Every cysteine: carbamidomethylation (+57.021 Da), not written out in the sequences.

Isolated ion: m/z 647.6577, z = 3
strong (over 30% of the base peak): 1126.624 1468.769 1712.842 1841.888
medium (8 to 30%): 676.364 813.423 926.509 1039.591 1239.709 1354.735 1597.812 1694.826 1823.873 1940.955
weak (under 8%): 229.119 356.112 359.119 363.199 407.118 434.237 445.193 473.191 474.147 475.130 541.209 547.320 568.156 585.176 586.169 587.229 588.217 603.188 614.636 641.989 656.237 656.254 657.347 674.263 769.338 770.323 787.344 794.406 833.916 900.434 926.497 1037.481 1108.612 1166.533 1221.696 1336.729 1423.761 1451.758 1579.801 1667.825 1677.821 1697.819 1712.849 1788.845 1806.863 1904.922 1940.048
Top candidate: IDDEDDIS[Dehydrated]LQRLDRQK - 20% or IDDEDD[Dehydrated]ISLQRLDRQK - 10%
The fragments leave the site open.
Fragment matches, taking the likeliest candidate: 229.119: b2, 445.193: a4, 473.191: b4, 475.130: int. DDED, 588.217: b5, 641.989: precursor-NH3+++, 833.916: b14++, 926.509: y7-NH3, 1039.591: y8-NH3, 1108.612: y9-NH3, 1221.696: y10-NH3, 1336.729: y11-NH3, 1451.758: y12-NH3, 1468.769: y12, 1579.801: y13-H2O, 1597.812: y13, 1694.826: y14-H2O, 1712.849: y14

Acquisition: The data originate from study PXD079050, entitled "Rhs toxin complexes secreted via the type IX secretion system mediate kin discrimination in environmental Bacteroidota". The sample was sourced from Chryseobacterium nematophagum. Protease used: trypsin. Instrument used: timsTOF HT.